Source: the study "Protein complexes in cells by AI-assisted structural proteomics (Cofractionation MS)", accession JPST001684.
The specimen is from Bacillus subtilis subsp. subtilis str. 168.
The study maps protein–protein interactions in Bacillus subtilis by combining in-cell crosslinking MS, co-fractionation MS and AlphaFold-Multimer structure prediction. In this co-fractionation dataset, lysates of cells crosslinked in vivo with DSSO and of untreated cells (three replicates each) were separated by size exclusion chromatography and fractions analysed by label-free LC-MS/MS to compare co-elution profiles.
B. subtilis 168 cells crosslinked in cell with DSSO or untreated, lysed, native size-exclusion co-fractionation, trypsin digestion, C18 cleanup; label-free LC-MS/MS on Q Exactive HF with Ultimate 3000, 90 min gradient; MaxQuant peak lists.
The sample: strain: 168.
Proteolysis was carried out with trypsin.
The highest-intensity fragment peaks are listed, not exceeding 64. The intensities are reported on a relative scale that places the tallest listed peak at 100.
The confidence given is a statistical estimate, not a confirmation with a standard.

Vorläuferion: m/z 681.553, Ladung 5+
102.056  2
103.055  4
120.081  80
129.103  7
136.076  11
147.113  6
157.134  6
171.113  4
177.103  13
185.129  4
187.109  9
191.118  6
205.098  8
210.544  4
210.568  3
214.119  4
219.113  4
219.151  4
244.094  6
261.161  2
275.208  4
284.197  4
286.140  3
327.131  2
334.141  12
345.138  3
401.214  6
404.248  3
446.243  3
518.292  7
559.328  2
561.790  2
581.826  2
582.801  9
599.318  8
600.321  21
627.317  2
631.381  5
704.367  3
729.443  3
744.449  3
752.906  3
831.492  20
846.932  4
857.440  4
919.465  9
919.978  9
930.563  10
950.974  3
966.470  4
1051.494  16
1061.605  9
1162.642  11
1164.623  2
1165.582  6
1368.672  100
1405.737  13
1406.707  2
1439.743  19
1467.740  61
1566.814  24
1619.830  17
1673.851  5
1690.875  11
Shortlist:
* GFIGALLHHSGYDVVFADVNETMVSLLNEKK 0.99
PTMs: none; Theoretical neutral mass: 3402.7282 Da; Matched intensity: 83%; Source protein: Mannitol-1-phosphate 5-dehydrogenase (mtlD, P42957); Measured neutral mass: 3402.729 Da
Peak labels:
Imm-E 102.056
Imm-F 120.081
y1-H2O 129.103
Imm-Y 136.076
y1 147.113
internal-AL-CO 157.134
internal-IG 171.113
a2 177.103
internal-AL 185.129
internal-VS 187.109
internal-FA-CO 191.118
b2 205.098
internal-VN 214.119
internal-FA 219.113
internal-NE 244.094
internal-FI 261.161
y2 275.208
internal-ADV 286.140
internal-NET-H2O 327.131
internal-FAD 334.141
internal-NET 345.138
y3 404.248
b5 446.243
y4 518.292
b6 559.328
y10^2+ 581.826
b12^2+ 627.317
y5 631.381
y6 744.449
y13^2+ 752.906
y7 831.492
b16^2+ 857.440
y16^2+ 919.465
y8 930.563
y9 1061.605
y10 1162.642
b13 1368.672
y12 1405.737
a14 1439.743
b14 1467.740
b15 1566.814
y14 1619.830
y30^2+ 1673.851
y15 1690.875